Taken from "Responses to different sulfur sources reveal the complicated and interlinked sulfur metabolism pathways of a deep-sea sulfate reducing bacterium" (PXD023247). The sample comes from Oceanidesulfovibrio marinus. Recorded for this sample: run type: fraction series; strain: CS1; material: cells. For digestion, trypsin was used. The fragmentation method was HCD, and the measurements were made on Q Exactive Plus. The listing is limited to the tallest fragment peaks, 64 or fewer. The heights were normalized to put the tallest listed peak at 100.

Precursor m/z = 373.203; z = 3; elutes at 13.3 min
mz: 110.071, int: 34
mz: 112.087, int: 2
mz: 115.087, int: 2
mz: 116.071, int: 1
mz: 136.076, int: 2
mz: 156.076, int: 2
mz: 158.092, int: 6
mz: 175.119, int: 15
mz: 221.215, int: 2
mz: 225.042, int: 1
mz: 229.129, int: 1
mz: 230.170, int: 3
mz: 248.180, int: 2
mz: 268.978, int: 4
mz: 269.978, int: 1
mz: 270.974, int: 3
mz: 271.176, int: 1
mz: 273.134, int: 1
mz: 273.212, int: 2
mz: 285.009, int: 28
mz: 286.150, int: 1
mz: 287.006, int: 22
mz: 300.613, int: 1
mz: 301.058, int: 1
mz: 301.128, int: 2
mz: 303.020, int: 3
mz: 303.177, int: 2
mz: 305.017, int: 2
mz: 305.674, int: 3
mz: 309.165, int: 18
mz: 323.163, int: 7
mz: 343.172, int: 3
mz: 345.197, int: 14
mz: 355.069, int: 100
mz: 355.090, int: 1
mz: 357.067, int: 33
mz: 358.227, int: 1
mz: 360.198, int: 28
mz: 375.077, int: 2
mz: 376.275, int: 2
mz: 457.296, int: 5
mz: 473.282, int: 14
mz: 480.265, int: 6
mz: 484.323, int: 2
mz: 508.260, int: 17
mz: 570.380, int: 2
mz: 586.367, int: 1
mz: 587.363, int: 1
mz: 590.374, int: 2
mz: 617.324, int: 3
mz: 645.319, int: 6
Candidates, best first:
  (+229.16)-DYHLGGAR 0.99
Calculated mass: 1116.5879 Da
Matched intensity: 40%
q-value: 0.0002
From protein: DUF362 domain-containing protein (E8L03_09475, A0ABX6NEW8)
Fragment matches:
mz: 110.071, int: 34 <H immonium>
mz: 112.087, int: 2 <R-NH3 immonium>
mz: 115.087, int: 2 <unassigned>
mz: 116.071, int: 1 <unassigned>
mz: 136.076, int: 2 <Y immonium>
mz: 156.076, int: 2 <unassigned>
mz: 158.092, int: 6 <y1-NH3>
mz: 175.119, int: 15 <y1>
mz: 221.215, int: 2 <unassigned>
mz: 225.042, int: 1 <unassigned>
mz: 229.129, int: 1 <y2-NH3>
mz: 230.170, int: 3 <intact tag>
mz: 248.180, int: 2 <unassigned>
mz: 268.978, int: 4 <unassigned>
mz: 269.978, int: 1 <unassigned>
mz: 270.974, int: 3 <unassigned>
mz: 271.176, int: 1 <unassigned>
mz: 273.134, int: 1 <unassigned>
mz: 273.212, int: 2 <unassigned>
mz: 285.009, int: 28 <unassigned>
mz: 286.150, int: 1 <y3-NH3>
mz: 287.006, int: 22 <unassigned>
mz: 300.613, int: 1 <unassigned>
mz: 301.058, int: 1 <unassigned>
mz: 301.128, int: 2 <unassigned>
mz: 303.020, int: 3 <unassigned>
mz: 303.177, int: 2 <y3>
mz: 305.017, int: 2 <unassigned>
mz: 305.674, int: 3 <y6++>
mz: 309.165, int: 18 <unassigned>
mz: 323.163, int: 7 <b3++>
mz: 343.172, int: 3 <y4-NH3>
mz: 345.197, int: 14 <b1>
mz: 355.069, int: 100 <unassigned>
mz: 355.090, int: 1 <unassigned>
mz: 357.067, int: 33 <unassigned>
mz: 358.227, int: 1 <unassigned>
mz: 360.198, int: 28 <y4>
mz: 375.077, int: 2 <unassigned>
mz: 376.275, int: 2 <unassigned>
mz: 457.296, int: 5 <unassigned>
mz: 473.282, int: 14 <y5>
mz: 480.265, int: 6 <a2>
mz: 484.323, int: 2 <unassigned>
mz: 508.260, int: 17 <b2>
mz: 570.380, int: 2 <unassigned>
mz: 586.367, int: 1 <unassigned>
mz: 587.363, int: 1 <unassigned>
mz: 590.374, int: 2 <unassigned>
mz: 617.324, int: 3 <a3>
mz: 645.319, int: 6 <b3>